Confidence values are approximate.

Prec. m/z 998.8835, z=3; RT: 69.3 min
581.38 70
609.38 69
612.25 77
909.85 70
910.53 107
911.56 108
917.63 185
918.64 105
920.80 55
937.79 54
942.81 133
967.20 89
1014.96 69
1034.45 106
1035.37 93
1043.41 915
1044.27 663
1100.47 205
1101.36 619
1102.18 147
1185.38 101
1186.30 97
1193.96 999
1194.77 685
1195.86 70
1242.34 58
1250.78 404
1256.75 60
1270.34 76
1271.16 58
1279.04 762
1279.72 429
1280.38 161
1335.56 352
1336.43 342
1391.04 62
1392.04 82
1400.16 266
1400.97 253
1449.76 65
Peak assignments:
612.25 y5
917.63 y8 +PAH
909.85 y16++
1014.96 y18++ +PL
1043.41 y19++ +G
1100.47 y20++ +D
1193.96 y21++ +W
1279.04 y23++ +GL
1335.56 y24++ +L
1400.16 y25++ +E
1449.76 y26++ +V
609.38 b6
910.53 b8 +WD
911.56 b17++
1391.04 y25-H2O++
581.38 a6
1034.45 y19-H2O++ or y19-NH3++
918.64 y8 isotope
Best hit: PVELGLWDGPLSLSEVEQKPAHPLRVK
Conf.: good, 90%
Mods: none; Calculated monoisotopic mass: 2993.6338 Da; Error: -1.7 ppm; Share of listed intensity explained: 49%; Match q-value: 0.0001; Protein match: Phosphatidylethanolamine-binding protein 1 (PEBP1, A0A8V0ZTA5); Protein positions: 2-28; Neutral mass: 2993.629 Da

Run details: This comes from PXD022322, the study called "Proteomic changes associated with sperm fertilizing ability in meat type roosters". The sample was sourced from Gallus gallus. Sperm protein content of fertile (fertility above 70%) and subfertile (below 40%) meat-type roosters was compared by label-free GeLC-MS/MS. The aim was to find proteins linked to sperm fertilizing ability. Sample details: material: spermatozoa. The sample was digested using trypsin. Measured on LTQ Orbitrap Velos. The fragment scans are low resolution (about ±0.5 m/z).